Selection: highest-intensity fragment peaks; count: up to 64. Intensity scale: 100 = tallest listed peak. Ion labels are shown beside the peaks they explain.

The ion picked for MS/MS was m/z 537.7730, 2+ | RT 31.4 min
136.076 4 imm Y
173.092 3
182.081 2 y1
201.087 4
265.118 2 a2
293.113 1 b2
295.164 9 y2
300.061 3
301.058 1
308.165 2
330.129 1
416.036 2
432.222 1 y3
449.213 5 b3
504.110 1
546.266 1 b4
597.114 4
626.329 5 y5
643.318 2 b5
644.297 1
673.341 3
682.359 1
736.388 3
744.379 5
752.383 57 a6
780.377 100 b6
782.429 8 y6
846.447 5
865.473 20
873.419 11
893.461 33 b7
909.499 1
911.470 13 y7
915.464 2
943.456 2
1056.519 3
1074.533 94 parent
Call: YERPPHLY
Confidence in the match: 0.99
Matched intensity: 81% | Measured neutral mass: 1073.531 Da | Stretches of unproven order: none
Likely interfering peptide: AEEASRPQW (2+, m/z 537.25): b2 201.087, b3 330.129, b6 644.297, y5 673.341, y6 744.379, y7 873.419

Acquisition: Source species: Homo sapiens. Conditions of this sample: strain: C8166; material: T cell line cells; treatment: HIV-1 IIIB infection; extract: HLA class I-bound peptides (W6/32 immunoprecipitation). The analysis was done without digesting the sample with a protease. Acquisition was done on Orbitrap Fusion Lumos.